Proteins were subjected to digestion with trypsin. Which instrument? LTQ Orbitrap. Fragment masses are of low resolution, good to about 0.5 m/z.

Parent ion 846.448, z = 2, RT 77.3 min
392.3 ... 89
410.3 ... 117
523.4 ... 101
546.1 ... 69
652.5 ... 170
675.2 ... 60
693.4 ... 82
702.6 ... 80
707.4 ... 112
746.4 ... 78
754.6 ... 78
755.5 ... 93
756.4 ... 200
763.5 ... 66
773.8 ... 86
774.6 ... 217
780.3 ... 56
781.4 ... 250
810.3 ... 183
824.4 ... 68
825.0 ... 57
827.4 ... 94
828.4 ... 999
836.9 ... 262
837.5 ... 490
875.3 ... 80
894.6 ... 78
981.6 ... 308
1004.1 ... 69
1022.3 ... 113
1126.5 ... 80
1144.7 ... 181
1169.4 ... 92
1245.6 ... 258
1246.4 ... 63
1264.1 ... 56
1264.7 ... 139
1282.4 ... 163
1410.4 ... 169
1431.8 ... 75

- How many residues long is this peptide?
  Residue count: 14.

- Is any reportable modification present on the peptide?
  Yes. Modification(s): a heavy SILAC label on R14.

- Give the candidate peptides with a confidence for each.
  IFSVTYSLEELQTR[Label:13C(6)], 99%

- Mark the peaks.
  - 392.3: y3-H2O
- 410.3: y3
- 523.4: y4
- 652.5: y5
- 693.4: b6-H2O
- 707.4: y12-H2O^2
- 763.5: y6-H2O
- 780.3: b7-H2O
- 781.4: y6
- 837.5: precursor-H2O^2
- 894.6: y7
- 981.6: y8
- 1126.5: y9-H2O
- 1144.7: y9
- 1169.4: b10
- 1245.6: y10
- 1264.7: b11-H2O
- 1431.8: y12

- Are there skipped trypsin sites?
  There are none.